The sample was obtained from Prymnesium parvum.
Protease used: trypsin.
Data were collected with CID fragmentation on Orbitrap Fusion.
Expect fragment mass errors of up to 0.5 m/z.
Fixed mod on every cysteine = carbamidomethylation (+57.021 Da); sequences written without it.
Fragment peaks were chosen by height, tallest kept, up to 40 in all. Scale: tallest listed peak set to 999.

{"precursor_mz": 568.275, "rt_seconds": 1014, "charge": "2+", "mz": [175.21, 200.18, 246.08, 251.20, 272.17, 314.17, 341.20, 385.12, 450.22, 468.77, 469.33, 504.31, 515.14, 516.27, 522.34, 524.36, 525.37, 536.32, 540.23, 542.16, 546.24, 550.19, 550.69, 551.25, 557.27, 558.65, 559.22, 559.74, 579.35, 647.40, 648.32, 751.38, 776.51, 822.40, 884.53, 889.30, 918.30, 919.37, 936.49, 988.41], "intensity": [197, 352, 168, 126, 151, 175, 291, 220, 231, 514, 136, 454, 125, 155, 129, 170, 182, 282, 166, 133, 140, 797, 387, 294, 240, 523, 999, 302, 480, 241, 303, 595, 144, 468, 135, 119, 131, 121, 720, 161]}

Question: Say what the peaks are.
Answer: precursor-H2O++ at 559.22 | y8 at 936.49 | y6 at 751.38 | y8++ at 468.77 | y4 at 579.35 | y7 at 822.40 | b2 at 200.18 | b6 at 557.27 | y3 at 450.22 | b4 at 385.12 | y1 at 175.21 | b3 at 314.17 | b6-NH3 at 540.23

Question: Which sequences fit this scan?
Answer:
* AQNAGDEFKR, probability 99%

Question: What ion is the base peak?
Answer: Ion: precursor-H2O++. m/z: 559.22. Corresponds to the whole peptide after loss of water.

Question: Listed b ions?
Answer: b2, b3, b4 and b6.

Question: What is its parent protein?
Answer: t-SNARE coiled-coil homology domain-containing protein (AB1Y20_005592, A0AB34J6P4), residues 24 to 33.

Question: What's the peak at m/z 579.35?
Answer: The ion observed at m/z 579.35 is y4. It represents the last 4 residues (EFKR), charge 1+.